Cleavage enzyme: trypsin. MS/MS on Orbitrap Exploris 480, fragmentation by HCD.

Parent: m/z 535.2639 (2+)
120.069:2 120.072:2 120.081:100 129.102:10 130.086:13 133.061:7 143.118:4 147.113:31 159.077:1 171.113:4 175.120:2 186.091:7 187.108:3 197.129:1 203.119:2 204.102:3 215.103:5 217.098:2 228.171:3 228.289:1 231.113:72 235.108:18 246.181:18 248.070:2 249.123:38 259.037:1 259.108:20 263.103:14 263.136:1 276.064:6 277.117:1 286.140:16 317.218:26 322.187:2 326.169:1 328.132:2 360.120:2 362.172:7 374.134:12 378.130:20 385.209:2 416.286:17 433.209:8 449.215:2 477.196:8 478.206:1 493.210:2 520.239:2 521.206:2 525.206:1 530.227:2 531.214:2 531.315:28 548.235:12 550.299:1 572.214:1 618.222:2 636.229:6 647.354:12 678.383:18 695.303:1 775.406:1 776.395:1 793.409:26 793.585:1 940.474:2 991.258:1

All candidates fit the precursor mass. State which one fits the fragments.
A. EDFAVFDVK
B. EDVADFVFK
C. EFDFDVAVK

It is C, EFDFDVAVK. Looking at matched b and y ions, we get 4 for A, 2 for B and 9 for C.

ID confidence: very high, 99%
Fragment assignments:
| m/z | ion |
|---|---|
| 147.11 | y1 |
| 246.18 | y2 |
| 317.22 | y3 |
| 416.29 | y4 |
| 531.32 | y5 |
| 678.38 | y6 |
| 793.41 | y7 |
| 940.47 | y8 |
| 277.12 | b2 |
| 129.10 | y1-H2O |
| 130.09 | y1-NH3 |
| 228.17 | y2-H2O |
| 775.41 | y7-H2O |
| 259.11 | b2-H2O |
| 374.13 | b3-H2O |
| 521.21 | b4-H2O |
| 636.23 | b5-H2O |
| 249.12 | a2 |
| 143.12 | internal VA-CO |
| 171.11 | internal VA |
| 187.11 | internal DV-CO |
| 215.10 | internal DV |
| 235.11 | internal FD-CO |
| 263.10 | internal FD |
| 286.14 | internal DVA |
| 362.17 | internal FDV |
| 378.13 | internal DFD |
| 385.21 | internal DVAV |
| 433.21 | internal FDVA |
| 477.20 | internal DFDV |
| 120.08 | immonium F |